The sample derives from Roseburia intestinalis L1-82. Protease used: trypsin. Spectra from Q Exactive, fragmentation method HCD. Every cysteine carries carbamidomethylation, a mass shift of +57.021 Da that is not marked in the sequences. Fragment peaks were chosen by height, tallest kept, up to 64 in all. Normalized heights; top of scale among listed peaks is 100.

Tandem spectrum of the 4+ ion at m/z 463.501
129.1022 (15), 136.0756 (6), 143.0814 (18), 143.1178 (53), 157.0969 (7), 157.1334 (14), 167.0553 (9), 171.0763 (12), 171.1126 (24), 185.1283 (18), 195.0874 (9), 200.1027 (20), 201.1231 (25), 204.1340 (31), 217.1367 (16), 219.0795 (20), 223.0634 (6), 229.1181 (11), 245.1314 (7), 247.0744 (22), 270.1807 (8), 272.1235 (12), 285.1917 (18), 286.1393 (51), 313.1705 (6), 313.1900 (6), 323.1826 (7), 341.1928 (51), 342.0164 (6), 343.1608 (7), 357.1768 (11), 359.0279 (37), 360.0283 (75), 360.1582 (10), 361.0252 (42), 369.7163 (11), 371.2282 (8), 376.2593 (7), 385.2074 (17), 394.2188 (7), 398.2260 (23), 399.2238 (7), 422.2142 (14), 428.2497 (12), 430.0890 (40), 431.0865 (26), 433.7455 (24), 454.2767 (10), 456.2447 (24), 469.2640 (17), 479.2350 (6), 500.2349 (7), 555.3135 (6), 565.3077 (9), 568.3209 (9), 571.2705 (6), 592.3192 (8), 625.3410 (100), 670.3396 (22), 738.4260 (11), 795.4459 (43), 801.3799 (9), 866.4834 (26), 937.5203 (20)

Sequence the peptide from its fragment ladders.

The precursor ion (m/z 463.501, charge 4+) has a neutral mass of 1849.975 Da.

The y ladder begins at 19.018 (water plus a proton) and is read from the C-terminus:
y2 204.1340: +185.1162 = maybe G + K; order not shown
y3 341.1928: +137.0588 = H
y4 454.2767: +113.0839 = L/I
y5 568.3209: +114.0442 = N
y6 625.3410: +57.0201 = G
y7 738.4260: +113.0850 = L/I
y8 795.4459: +57.0199 = G
y9 866.4834: +71.0375 = A
y10 937.5203: +71.0369 = A
From the last y ion up to MH+: 913.46 = an open gap

b series, N-terminal end first, starting from the mass of a proton (1.007):
b2 171.1126: +170.1053 = maybe A + V, or G + L/I; order not shown
b3 286.1393: +115.0267 = D
b4 399.2238: +113.0845 = L/I
b5 456.2447: +57.0209 = G
b6 555.3135: +99.0688 = V
b7 670.3396: +115.0261 = D
b8 801.3799: +131.0403 = M

Across the two ladders, b 801.3799 to the complement of y 937.5203: 113.09 = L/I

What the steps support is [gap 170.1053]DLGVDMLAAGLGNLH[gap 185.1162]; they leave the rest open. L is written for L/I.

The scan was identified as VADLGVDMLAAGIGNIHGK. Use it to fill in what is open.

170.1053 Da is VA, whose residues add up to 170.106.
185.1162 Da is GK, whose residues add up to 185.116.
Calculated mass 1849.972 Da; observed 1849.975 Da.

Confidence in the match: confident, 99%
Annotation:
* 129.1022 = y1-H2O
* 143.0814 = internal-AA
* 143.1178 = a2
* 157.0969 = internal-GV
* 157.1334 = internal-LA-CO
* 171.1126 = b2
* 185.1283 = internal-LA
* 195.0874 = internal-HG
* 200.1027 = internal-AAG
* 201.1231 = internal-DL-CO
* 204.1340 = y2
* 217.1367 = internal-ML-CO
* 219.0795 = internal-DM-CO
* 229.1181 = internal-DL
* 245.1314 = internal-ML
* 247.0744 = internal-DM
* 270.1807 = internal-LGV
* 272.1235 = internal-GVD
* 286.1393 = b3
* 313.1705 = y6²⁺
* 323.1826 = y3-H2O
* 341.1928 = y3
* 357.1768 = internal-ADLG
* 360.1582 = internal-DML
* 369.7163 = y7²⁺
* 371.2282 = a4
* 385.2074 = internal-DLGV
* 398.2260 = y8²⁺
* 399.2238 = b4
* 422.2142 = internal-GNIH
* 428.2497 = a5
* 433.7455 = y9²⁺
* 454.2767 = y4
* 456.2447 = b5
* 469.2640 = y10²⁺
* 555.3135 = b6
* 568.3209 = y5
* 625.3410 = y6
* 670.3396 = b7
* 738.4260 = y7
* 795.4459 = y8
* 801.3799 = b8
* 866.4834 = y9
* 937.5203 = y10